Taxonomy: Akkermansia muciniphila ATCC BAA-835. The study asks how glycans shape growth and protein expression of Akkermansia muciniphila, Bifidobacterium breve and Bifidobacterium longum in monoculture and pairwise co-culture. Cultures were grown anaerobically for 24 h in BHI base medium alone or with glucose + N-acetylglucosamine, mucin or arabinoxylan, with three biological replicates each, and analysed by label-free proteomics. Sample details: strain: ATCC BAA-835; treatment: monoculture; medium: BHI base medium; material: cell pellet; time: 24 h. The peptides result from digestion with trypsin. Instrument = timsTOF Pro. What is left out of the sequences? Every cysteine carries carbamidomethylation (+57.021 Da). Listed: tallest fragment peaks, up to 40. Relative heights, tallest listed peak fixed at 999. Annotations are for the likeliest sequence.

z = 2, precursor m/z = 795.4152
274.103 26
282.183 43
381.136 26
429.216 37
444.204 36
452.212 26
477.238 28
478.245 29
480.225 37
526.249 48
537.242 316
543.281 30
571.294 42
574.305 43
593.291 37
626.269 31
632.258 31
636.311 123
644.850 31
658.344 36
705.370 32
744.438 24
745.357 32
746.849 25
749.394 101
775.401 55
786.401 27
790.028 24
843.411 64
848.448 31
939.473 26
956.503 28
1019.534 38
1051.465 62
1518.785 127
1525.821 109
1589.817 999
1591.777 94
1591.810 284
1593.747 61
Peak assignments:
282.183  b3
429.216  b4
571.294  b6
744.438  y6
786.401  prec-H2O++
1019.534  y8
1518.785  y13
1589.817  prec
Sequence: APIM(ox)AAGW(diox)ILIEEK
Chance of being right: 25%
Other candidates: none